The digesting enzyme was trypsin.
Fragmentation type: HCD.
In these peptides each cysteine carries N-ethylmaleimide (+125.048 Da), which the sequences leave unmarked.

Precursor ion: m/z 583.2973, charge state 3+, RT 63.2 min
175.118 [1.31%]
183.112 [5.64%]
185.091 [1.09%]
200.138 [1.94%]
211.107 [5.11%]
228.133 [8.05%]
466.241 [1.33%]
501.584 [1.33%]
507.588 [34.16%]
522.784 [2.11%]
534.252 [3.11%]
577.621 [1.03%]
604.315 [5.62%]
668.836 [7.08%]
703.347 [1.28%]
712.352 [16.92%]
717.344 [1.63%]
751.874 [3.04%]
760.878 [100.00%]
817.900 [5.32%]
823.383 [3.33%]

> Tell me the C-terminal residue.
Arginine, written R.

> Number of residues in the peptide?
Number of residues: 14.

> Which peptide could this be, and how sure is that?
LNPSEYLTVTACRR
Match probability: 99%

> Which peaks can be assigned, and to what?
175.118 y1, 466.241 y7 2+, 522.784 y8 2+, 604.315 y9 2+, 668.836 y10 2+, 712.352 y11 2+, 760.878 y12 2+, 507.588 y12 3+, 817.900 y13 2+, 228.133 b2, 703.347 y11-H2O 2+, 751.874 y12-H2O 2+, 211.107 b2-NH3, 200.138 a2, 577.621 precursor-NH3 3+, 185.091 PS internal